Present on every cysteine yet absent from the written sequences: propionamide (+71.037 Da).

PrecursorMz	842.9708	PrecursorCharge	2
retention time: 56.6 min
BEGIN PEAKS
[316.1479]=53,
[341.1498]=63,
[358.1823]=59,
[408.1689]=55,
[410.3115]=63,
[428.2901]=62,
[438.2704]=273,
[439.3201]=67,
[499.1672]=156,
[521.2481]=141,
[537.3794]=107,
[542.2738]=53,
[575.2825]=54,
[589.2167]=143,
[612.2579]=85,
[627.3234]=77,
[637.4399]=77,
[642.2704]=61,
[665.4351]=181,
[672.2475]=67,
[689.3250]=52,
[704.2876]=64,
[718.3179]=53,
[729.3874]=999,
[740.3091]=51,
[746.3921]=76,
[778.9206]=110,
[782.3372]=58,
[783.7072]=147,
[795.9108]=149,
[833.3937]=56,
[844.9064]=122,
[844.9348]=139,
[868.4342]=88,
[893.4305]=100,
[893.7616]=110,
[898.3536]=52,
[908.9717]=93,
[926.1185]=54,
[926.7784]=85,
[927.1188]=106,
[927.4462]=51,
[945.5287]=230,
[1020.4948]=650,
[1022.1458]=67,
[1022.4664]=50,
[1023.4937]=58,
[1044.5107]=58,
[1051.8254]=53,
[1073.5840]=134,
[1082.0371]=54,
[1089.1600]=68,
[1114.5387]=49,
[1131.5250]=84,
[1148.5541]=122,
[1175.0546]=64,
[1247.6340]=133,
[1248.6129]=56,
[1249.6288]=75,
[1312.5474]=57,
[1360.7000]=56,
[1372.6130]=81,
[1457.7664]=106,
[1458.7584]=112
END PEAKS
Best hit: KVPIVQPSFGAEDLGK
Chance of being right: 90%
PTMs: none; Formula: C77H125N19O23; Theoretical neutral mass: 1683.9196 Da; Mass error: +4.4 ppm; Intensity explained: 42%; Bond coverage: 6 of 15; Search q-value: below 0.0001; From protein: Dystonin (DST, Q03001); Taxon: Homo sapiens; Stretches of unproven order: P7-K16
Peak annotations: internal PIVQ at 438.2704, b(5) at 537.3794, a(6) at 637.4399, b(6) at 665.4351, y(14)++ at 729.3874, y(15)++ at 778.9206, y(10) at 1020.4948, y(11)-NH3 at 1131.5250, y(11) at 1148.5541, y(12) at 1247.6340, y(13) at 1360.7000, y(14) at 1457.7664, y(14) isotope at 1458.7584

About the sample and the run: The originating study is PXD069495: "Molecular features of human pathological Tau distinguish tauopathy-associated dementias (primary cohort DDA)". Origin (species): Homo sapiens. Recorded for this sample: material: cerebral cortex; clinical group: Alzheimer disease; extract: sarkosyl-insoluble fraction. Digestion was done with trypsin. Data were collected on timsTOF Pro.